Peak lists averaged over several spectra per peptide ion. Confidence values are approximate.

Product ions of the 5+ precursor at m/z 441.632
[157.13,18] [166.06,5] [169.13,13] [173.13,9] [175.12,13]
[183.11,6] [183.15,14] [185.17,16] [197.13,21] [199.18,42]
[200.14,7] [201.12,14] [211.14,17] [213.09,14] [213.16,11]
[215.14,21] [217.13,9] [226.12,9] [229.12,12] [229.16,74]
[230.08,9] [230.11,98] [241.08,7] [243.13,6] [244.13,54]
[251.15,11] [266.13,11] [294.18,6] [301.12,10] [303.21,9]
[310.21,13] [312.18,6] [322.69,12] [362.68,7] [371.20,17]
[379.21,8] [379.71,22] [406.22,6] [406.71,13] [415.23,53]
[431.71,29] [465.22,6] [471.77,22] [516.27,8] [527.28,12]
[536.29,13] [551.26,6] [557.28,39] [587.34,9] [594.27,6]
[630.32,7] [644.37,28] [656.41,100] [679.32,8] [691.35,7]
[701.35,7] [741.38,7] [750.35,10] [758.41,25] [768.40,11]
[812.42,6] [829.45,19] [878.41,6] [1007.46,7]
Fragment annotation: 294.18 is y4^2; 301.12 is internal-DNA; 303.21 is y2; 322.69 is y5^2; 371.20 is b4; 379.21 is internal-IHQ; 379.71 is y6^2; 406.71 is y7-17^2; 415.23 is y7^2; 465.22 is internal-HQAQ; 471.77 is y8^2; 527.28 is y9-18^2; 536.29 is y9^2; 587.34 is y4; 644.37 is y5; 691.35 is y12-17^2; 741.38 is y6-17; 758.41 is y6; 768.40 is y13^2; 812.42 is y7-17; 829.45 is y7
Call: AAIDNAIHQAQELANGFHRK
Estimated probability: 90%
Chemical formula: C95H150N32O29 | Bonds covered: 9 of 19 | Protein match: Uncharacterized protein YggE (yggE, P0ADS6) | Position in protein: 160-179

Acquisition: Origin (species): Escherichia coli. Fragmentation used: HCD.